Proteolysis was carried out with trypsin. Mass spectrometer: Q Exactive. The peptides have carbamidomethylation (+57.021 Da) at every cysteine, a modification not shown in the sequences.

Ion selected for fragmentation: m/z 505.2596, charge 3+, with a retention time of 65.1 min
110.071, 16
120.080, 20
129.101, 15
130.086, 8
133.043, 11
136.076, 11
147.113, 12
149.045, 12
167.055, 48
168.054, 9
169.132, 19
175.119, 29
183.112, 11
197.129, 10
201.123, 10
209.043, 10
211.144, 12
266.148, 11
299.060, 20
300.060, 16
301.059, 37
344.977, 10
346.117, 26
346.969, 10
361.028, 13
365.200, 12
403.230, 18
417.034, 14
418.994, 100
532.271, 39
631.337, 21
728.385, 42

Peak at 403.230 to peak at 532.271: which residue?
The spacing comes out at 129.041. That corresponds to glutamate (E), residue mass 129.043.

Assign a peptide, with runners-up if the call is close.
ANCLIDVPVEVER, 99%

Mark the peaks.
728.385 y6, 532.271 y4, 175.119 y1, 346.117 b3, 631.337 y5, 403.230 y3, 133.043 imm. C(cam)